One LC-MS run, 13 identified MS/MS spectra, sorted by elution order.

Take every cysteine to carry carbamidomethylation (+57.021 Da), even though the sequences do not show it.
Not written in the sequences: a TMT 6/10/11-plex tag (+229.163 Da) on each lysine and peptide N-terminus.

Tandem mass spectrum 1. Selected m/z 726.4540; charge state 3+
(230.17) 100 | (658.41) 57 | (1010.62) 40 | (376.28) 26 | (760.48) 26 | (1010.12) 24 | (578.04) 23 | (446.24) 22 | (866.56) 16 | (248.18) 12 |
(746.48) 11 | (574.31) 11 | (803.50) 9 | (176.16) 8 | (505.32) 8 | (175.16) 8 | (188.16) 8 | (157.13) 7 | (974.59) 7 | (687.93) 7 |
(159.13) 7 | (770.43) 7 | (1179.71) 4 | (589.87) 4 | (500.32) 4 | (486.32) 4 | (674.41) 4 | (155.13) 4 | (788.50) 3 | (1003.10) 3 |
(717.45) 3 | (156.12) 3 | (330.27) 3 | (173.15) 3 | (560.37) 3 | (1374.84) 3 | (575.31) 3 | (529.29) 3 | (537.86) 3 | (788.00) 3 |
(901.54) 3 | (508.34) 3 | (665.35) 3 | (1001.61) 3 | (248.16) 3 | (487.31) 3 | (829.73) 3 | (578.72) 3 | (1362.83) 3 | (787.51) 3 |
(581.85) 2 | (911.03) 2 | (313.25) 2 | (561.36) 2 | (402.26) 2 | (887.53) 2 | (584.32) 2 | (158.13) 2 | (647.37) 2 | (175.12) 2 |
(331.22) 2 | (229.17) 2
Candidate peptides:
- TDKPVYKPGQK, firm
Elemental formula: C89[13C]16H173N19[15N]4O25 | Theoretical neutral mass: 2176.3391 Da | Bond coverage: 8 of 10 | Taxon: Felis catus | Precursor neutral mass: 2176.340 Da
Fragment matches:
- 230.17: intact tag
- 331.22: b1
- 376.28: y1
- 402.26: b3^2+
- 446.24: b2
- 487.31: y2-17
- 500.32: b5^2+
- 508.34: y5^2+
- 561.36: y3
- 578.04: y9^3+
- 581.85: b6^2+
- 589.87: y6^2+
- 658.41: y4
- 687.93: y8^2+
- 717.45: int(KPVY)
- 760.48: b7^2+
- 803.50: b3
- 866.56: y9^2+
- 901.54: b10^2+
- 1374.84: y8

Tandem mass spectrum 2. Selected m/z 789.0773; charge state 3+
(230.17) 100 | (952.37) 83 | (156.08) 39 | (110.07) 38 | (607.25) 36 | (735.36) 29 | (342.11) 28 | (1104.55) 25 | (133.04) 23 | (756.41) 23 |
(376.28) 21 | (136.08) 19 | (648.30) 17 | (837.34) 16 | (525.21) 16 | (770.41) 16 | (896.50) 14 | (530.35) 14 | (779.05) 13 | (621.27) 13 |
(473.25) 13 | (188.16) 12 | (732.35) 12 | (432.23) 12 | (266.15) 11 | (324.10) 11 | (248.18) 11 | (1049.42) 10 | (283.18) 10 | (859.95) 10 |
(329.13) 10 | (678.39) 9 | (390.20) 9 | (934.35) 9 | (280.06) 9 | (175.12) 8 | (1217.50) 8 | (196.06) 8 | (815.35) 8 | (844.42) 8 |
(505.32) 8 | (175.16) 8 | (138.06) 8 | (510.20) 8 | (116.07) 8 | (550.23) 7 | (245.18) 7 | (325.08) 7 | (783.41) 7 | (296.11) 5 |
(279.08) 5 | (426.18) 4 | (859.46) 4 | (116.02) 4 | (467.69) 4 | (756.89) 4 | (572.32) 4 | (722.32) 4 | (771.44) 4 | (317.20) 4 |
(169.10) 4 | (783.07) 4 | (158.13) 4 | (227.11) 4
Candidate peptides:
- SDTDGKYEDFATSNK, good
Elemental formula: C94[13C]12H164N21[15N]3O36 | Theoretical neutral mass: 2364.2054 Da | Bond coverage: 6 of 14 | Taxon: Felis catus | Precursor neutral mass: 2364.210 Da
Fragment matches:
- 136.08: immonium Y
- 230.17: intact tag
- 317.20: b1
- 376.28: y1
- 432.23: b2
- 648.30: b4
- 678.39: y4
- 735.36: b9^2+
- 783.07: precursor-18^3+
- 783.41: precursor-17^3+
- 844.42: b11^2+
- 859.46: y11^2+
- 896.50: y6

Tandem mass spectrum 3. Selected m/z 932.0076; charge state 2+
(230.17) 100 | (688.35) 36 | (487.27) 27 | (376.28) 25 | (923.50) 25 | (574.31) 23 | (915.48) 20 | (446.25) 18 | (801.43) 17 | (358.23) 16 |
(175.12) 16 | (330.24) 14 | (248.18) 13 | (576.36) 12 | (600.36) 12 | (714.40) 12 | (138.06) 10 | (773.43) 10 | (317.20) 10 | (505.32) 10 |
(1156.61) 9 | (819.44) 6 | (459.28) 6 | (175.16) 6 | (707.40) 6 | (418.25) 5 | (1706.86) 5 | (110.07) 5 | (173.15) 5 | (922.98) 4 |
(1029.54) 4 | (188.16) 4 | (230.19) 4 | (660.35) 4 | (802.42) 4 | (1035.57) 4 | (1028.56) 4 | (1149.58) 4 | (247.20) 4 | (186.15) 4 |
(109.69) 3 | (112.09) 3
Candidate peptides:
- QELNNSLQMAEK, firm
Elemental formula: C73[13C]8H137N19[15N]2O26S | Theoretical neutral mass: 1861.9973 Da | Bond coverage: 11 of 11 | Taxon: Felis catus | Precursor neutral mass: 1862.001 Da
Fragment matches:
- 230.17: intact tag
- 330.24: a1
- 358.23: b1
- 376.28: y1
- 459.28: a2
- 487.27: b2
- 505.32: y2
- 576.36: y3
- 600.36: b3
- 707.40: y4
- 714.40: b4
- 915.48: b6
- 923.50: precursor-17^2+
- 1028.56: b7
- 1035.57: y7
- 1156.61: b8

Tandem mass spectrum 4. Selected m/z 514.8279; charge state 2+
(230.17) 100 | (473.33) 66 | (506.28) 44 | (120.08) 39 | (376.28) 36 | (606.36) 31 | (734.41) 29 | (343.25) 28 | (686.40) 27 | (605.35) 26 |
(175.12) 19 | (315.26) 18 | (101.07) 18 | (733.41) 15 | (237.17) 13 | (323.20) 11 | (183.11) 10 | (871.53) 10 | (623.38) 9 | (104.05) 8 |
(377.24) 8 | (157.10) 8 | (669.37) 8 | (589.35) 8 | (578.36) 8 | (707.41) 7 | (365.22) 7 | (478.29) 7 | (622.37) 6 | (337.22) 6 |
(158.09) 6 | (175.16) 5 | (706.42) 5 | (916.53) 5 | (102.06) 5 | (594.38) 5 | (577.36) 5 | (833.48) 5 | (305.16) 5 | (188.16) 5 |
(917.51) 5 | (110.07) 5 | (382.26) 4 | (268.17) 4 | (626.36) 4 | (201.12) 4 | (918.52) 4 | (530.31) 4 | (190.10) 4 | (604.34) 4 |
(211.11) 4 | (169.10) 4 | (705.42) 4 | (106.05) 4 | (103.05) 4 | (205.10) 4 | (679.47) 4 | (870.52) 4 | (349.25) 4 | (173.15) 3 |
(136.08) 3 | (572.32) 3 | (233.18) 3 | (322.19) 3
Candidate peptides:
- LPPGLFR, good
Elemental formula: C47[13C]4H82N11[15N]O10 | Theoretical neutral mass: 1027.6381 Da | Bond coverage: 5 of 6 | Taxon: Felis catus | Precursor neutral mass: 1027.641 Da
Fragment matches:
- 120.08: immonium F
- 158.09: y1-17
- 175.12: y1
- 230.17: intact tag
- 268.17: int(PGL)
- 305.16: y2-17
- 315.26: a1
- 322.19: y2
- 343.25: b1
- 365.22: int(PPGL)
- 572.32: y5-17
- 589.35: y5
- 594.38: b4
- 669.37: y6-17
- 686.40: y6

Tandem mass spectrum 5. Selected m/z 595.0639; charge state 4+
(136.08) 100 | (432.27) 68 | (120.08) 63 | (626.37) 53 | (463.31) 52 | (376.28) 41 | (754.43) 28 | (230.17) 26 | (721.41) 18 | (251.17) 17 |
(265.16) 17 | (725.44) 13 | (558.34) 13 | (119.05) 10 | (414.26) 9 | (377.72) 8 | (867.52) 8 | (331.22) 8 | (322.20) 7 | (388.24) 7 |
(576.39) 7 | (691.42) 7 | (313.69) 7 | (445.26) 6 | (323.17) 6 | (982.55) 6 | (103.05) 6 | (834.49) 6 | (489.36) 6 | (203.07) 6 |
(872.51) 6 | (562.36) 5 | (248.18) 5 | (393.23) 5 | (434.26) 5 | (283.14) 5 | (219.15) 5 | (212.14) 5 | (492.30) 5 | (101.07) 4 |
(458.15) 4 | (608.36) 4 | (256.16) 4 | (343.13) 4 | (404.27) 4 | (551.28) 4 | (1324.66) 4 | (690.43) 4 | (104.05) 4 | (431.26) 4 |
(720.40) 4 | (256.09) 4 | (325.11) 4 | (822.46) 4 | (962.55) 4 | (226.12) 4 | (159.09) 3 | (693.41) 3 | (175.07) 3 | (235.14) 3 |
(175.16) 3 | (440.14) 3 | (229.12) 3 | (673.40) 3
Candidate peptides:
- TTPPQLDSDGTYFVYSK, firm
Elemental formula: C103[13C]8H167N21[15N]2O34 | Theoretical neutral mass: 2376.2255 Da | Bond coverage: 11 of 16 | Precursor neutral mass: 2376.226 Da
Fragment matches:
- 101.07: immonium Q
- 120.08: immonium F
- 136.08: immonium Y
- 175.07: int(DS-28)
- 203.07: int(DS)
- 226.12: int(PQ)
- 229.12: int(LD)
- 230.17: intact tag
- 313.69: y3^2+
- 323.17: int(PPQ)
- 331.22: b1
- 376.28: y1
- 404.27: a2
- 414.26: b2-18
- 432.27: b2
- 463.31: y2
- 551.28: int(PPQLD)
- 608.36: b4-18
- 626.37: b4
- 725.44: y4
- 754.43: b5
- 867.52: b6
- 872.51: y5
- 982.55: b7
- 1324.66: b11-18

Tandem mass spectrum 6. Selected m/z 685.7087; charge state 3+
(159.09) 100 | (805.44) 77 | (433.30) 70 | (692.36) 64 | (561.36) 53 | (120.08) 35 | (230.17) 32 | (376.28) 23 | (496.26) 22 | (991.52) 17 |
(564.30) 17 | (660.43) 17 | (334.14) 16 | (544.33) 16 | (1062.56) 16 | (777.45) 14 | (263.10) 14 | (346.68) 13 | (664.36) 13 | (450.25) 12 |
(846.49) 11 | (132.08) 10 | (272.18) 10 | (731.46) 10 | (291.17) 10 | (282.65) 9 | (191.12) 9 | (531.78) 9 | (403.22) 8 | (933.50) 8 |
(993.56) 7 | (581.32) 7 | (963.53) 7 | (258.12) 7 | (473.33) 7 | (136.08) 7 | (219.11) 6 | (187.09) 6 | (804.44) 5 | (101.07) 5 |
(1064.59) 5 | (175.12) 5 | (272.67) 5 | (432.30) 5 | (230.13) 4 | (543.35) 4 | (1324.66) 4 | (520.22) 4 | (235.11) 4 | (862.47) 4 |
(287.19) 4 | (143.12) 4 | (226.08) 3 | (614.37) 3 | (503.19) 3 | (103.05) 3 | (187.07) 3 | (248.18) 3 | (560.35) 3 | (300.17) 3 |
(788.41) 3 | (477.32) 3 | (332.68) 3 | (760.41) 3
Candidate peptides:
- GYNQLWAFDAVQGK, firm
Elemental formula: C90[13C]8H145N21[15N]2O25 | Theoretical neutral mass: 2054.0991 Da | Bond coverage: 13 of 13 | Taxon: Felis catus | Precursor neutral mass: 2054.104 Da
Fragment matches:
- 101.07: immonium Q
- 120.08: immonium F
- 136.08: immonium Y
- 159.09: immonium W
- 187.07: int(DA)
- 191.12: int(AF-28)
- 219.11: int(AF)
- 230.17: intact tag
- 235.11: int(FD-28)
- 258.12: int(WA)
- 263.10: int(FD)
- 272.18: int(LW-28)
- 272.67: y3-17^2+
- 287.19: b1
- 300.17: int(LW)
- 334.14: int(AFD)
- 376.28: y1
- 433.30: y2
- 450.25: b2
- 520.22: int(WAFD)
- 543.35: y3-18
- 544.33: y3-17
- 561.36: y3
- 564.30: b3
- 660.43: y4
- 664.36: a4
- 692.36: b4
- 731.46: y5
- 777.45: a5
- 788.41: b5-17
- 805.44: b5
- 846.49: y6
- 963.53: a6
- 991.52: b6
- 993.56: y7
- 1062.56: b7
- 1064.59: y8
- 1324.66: b9

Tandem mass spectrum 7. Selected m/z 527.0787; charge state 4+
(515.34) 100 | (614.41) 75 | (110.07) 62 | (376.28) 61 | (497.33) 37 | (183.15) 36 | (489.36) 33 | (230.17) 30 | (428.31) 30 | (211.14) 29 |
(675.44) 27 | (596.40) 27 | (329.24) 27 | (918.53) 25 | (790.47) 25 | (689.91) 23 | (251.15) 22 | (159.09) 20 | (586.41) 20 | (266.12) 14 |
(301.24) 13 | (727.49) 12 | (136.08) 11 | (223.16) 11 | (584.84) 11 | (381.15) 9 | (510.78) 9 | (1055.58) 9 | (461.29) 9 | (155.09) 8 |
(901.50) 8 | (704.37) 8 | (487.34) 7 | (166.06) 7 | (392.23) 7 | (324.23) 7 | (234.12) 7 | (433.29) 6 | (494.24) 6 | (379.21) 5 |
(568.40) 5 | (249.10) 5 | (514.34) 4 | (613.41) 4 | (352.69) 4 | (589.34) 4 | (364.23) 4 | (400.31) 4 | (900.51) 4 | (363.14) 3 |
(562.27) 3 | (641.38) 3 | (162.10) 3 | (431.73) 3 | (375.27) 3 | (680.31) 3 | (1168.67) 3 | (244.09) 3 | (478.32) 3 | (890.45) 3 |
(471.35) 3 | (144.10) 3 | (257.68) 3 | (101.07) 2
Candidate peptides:
- VVSVLPILHQDWLK, firm
Elemental formula: C95[13C]8H167N21[15N]2O23 | Theoretical neutral mass: 2104.2814 Da | Bond coverage: 13 of 13 | Precursor neutral mass: 2104.286 Da
Fragment matches:
- 101.07: immonium Q
- 110.07: immonium H
- 159.09: immonium W
- 183.15: int(LP-28)
- 211.14: int(LP)
- 223.16: int(LH-28)
- 230.17: intact tag
- 244.09: int(QD)
- 251.15: int(LH)
- 266.12: int(HQ)
- 301.24: a1
- 324.23: int(LPI)
- 329.24: b1
- 364.23: int(ILH)
- 376.28: y1
- 379.21: int(LHQ)
- 381.15: int(HQD)
- 400.31: a2
- 428.31: b2
- 461.29: int(PILH)
- 471.35: y2-18
- 487.34: a3
- 489.36: y2
- 494.24: int(LHQD)
- 497.33: b3-18
- 515.34: b3
- 584.84: y7^2+
- 586.41: a4
- 589.34: int(PILHQ)
- 596.40: b4-18
- 614.41: b4
- 641.38: y8^2+
- 675.44: y3
- 689.91: y9^2+
- 704.37: int(PILHQD)
- 727.49: b5
- 790.47: y4
- 900.51: y5-18
- 901.50: y5-17
- 918.53: y5
- 1055.58: y6
- 1168.67: y7

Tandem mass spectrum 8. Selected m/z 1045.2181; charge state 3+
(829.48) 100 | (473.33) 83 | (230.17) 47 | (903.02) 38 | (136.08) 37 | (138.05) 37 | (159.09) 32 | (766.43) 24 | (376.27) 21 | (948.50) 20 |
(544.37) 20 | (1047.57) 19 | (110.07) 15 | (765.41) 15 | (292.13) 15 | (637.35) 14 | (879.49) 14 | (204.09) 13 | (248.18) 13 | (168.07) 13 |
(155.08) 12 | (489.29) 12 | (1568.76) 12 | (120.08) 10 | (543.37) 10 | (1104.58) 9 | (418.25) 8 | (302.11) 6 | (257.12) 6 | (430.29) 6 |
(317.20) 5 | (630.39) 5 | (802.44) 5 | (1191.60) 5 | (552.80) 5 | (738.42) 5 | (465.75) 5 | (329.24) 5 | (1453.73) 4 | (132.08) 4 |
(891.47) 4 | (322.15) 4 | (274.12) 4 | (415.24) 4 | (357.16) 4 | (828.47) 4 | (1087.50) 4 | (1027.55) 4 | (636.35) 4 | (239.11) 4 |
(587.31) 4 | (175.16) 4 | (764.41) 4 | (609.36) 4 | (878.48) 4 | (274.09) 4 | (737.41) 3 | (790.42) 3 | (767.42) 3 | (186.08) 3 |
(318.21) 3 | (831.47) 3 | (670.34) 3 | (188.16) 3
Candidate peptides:
- VTISCTGVGSSVYWYQQIPGM(ox)TPK, good
Elemental formula: C135[13C]8H223N31[15N]2O41S2 | Theoretical neutral mass: 3132.6030 Da | Bond coverage: 11 of 23 | Taxon: Felis catus | Precursor neutral mass: 3132.632 Da
Fragment matches:
- 136.08: immonium Y
- 159.09: immonium W
- 230.17: intact tag
- 302.11: int(PGM(ox))
- 329.24: b1
- 376.27: y1
- 430.29: b2
- 473.33: y2
- 543.37: b3
- 630.39: b4
- 891.47: b6
- 948.50: b7
- 1047.57: b8
- 1104.58: b9
- 1191.60: b10

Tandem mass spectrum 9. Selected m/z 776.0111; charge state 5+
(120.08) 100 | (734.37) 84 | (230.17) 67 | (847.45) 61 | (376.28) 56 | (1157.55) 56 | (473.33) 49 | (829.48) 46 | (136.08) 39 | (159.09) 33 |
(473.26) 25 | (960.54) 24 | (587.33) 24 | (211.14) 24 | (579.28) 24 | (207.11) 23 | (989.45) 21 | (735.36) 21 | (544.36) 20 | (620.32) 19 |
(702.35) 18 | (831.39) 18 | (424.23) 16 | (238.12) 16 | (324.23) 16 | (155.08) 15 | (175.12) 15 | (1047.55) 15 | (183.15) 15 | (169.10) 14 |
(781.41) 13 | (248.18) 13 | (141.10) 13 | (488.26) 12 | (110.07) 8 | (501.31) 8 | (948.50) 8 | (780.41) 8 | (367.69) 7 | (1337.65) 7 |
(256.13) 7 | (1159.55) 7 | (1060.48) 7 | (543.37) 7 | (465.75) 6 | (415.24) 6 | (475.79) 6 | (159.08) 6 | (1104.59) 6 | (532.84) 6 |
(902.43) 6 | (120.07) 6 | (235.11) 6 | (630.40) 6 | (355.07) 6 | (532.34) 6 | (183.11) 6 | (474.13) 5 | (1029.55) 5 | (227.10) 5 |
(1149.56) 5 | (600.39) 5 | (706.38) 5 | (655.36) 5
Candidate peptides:
- DQFNLISFSGDATQWKPLLVPASAEDVNQAR, firm
Elemental formula: C168[13C]8H273N43[15N]2O53 | Theoretical neutral mass: 3875.0259 Da | Bond coverage: 13 of 30 | Taxon: Felis catus | Precursor neutral mass: 3875.019 Da
Fragment matches:
- 120.08: immonium F
- 141.10: int(PA-28)
- 159.09: immonium W
- 169.10: int(PA)
- 175.12: y1
- 183.15: int(PL-28)
- 207.11: int(SF-28)
- 211.14: int(PL)
- 230.17: intact tag
- 235.11: int(SF)
- 238.12: int(PAS-18)
- 256.13: int(PAS)
- 324.23: int(PLL)
- 473.26: b2
- 488.26: y4
- 579.28: y11^2+
- 587.33: y5
- 620.32: b3
- 702.35: y6
- 734.37: b4
- 781.41: y15-18^2+
- 831.39: y7
- 847.45: b5
- 902.43: y8
- 960.54: b6
- 989.45: y9
- 1029.55: b7-18
- 1157.55: y11

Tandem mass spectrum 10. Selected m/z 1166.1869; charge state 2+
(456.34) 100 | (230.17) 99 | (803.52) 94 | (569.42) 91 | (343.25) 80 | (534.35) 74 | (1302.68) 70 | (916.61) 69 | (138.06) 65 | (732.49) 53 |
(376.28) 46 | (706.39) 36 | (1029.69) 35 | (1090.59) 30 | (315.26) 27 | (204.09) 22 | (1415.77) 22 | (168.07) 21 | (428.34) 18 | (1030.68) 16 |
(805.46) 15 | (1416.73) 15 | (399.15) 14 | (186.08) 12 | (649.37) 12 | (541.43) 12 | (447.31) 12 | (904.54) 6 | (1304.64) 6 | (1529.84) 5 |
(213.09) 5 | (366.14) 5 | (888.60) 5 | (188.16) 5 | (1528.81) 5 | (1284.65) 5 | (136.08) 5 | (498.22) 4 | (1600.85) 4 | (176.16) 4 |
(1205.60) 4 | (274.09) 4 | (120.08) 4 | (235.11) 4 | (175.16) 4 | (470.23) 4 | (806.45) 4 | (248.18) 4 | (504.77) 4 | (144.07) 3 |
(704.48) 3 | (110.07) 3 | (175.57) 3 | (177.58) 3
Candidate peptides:
- LLIYAILPDGEVVGDSAK, firm
Elemental formula: C102[13C]8H181N21[15N]2O31 | Theoretical neutral mass: 2330.3503 Da | Bond coverage: 15 of 17 | Taxon: Felis catus | Precursor neutral mass: 2330.359 Da
Fragment matches:
- 136.08: immonium Y
- 213.09: int(PD)
- 230.17: intact tag
- 235.11: int(YA)
- 315.26: a1
- 343.25: b1
- 376.28: y1
- 399.15: int(PDGE)
- 428.34: a2
- 447.31: y2
- 456.34: b2
- 498.22: int(PDGEV)
- 534.35: y3
- 541.43: a3
- 569.42: b3
- 649.37: y4
- 706.39: y5
- 732.49: b4
- 803.52: b5
- 805.46: y6
- 904.54: y7
- 916.61: b6
- 1029.69: b7
- 1090.59: y9
- 1302.68: y11

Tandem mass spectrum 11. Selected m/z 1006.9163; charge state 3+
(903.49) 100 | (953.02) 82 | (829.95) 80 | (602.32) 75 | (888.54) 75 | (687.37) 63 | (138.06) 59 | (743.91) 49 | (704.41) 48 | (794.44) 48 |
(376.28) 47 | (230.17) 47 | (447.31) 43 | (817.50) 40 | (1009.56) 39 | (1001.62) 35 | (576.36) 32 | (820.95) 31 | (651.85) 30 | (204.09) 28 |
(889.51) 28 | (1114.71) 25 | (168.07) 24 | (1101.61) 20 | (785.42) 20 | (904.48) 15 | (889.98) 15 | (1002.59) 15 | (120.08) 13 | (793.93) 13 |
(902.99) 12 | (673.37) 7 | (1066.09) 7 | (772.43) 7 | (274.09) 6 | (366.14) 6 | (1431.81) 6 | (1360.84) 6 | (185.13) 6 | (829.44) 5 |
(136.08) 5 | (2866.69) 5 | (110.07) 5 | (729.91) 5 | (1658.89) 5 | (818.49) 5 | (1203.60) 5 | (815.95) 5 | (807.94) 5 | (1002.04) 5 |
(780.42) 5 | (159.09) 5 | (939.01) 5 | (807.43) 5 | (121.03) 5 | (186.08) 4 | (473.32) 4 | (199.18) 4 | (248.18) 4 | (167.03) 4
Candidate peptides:
- ENEEKDVALTAFVLIALQEAK, firm
Elemental formula: C128[13C]12H231N28[15N]3O41 | Theoretical neutral mass: 3017.7257 Da | Bond coverage: 15 of 20 | Taxon: Felis catus | Precursor neutral mass: 3017.727 Da
Fragment matches:
- 120.08: immonium F
- 185.13: int(AL)
- 230.17: intact tag
- 376.28: y1
- 447.31: y2
- 576.36: y3
- 602.32: b6^2+
- 651.85: b7^2+
- 687.37: b8^2+
- 704.41: y4
- 743.91: b9^2+
- 785.42: b10-18^2+
- 794.44: b10^2+
- 817.50: y5
- 820.95: b11-18^2+
- 829.95: b11^2+
- 888.54: y6
- 903.49: b12^2+
- 953.02: b13^2+
- 1001.62: y7
- 1009.56: b14^2+
- 1101.61: b16^2+
- 1114.71: y8
- 1360.84: y10
- 1658.89: b11

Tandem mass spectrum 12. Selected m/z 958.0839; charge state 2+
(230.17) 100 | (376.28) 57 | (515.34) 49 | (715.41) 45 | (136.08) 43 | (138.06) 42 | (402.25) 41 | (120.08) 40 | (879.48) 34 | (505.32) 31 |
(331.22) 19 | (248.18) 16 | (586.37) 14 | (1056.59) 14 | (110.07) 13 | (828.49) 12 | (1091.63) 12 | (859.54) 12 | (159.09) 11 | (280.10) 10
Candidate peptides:
- TAIAEIIDQIIEK, firm
Elemental formula: C81[13C]8H153N17[15N]2O26 | Theoretical neutral mass: 1914.1443 Da | Bond coverage: 9 of 12 | Taxon: Felis catus | Precursor neutral mass: 1914.153 Da
Fragment matches:
- 230.17: intact tag
- 331.22: b1
- 376.28: y1
- 402.25: b2
- 505.32: y2
- 515.34: b3
- 586.37: b4
- 715.41: b5
- 828.49: b6
- 859.54: y5
- 1056.59: b8

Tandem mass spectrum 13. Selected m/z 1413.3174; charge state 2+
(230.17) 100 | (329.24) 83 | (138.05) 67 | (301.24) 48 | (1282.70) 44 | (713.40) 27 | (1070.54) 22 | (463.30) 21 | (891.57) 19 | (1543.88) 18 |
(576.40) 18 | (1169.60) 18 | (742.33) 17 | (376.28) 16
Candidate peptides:
- VPTADLEDVLPLAEEITTILSK, good
Elemental formula: C122[13C]8H219N25[15N]2O41 | Theoretical neutral mass: 2824.6091 Da | Bond coverage: 9 of 21 | Taxon: Felis catus | Precursor neutral mass: 2824.620 Da
Fragment matches:
- 230.17: intact tag
- 301.24: a1
- 329.24: b1
- 376.28: y1
- 463.30: y2
- 576.40: y3
- 713.40: b5
- 891.57: y6
- 1070.54: b8
- 1169.60: b9
- 1282.70: b10
- 1543.88: y12

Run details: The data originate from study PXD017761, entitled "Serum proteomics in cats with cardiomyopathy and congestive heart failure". Origin (species): Felis catus. The study looks for serum protein biomarkers of feline primary cardiomyopathy with congestive heart failure. Serum from cats with cardiomyopathy and congestive heart failure, cats with asymptomatic cardiomyopathy and healthy cats was compared by TMT-based quantitative proteomics. Each run is a TMT sixplex pool of five samples plus a pooled internal standard. Conditions of this sample: material: serum. Protease used: trypsin. Acquisition instrument: Q Exactive.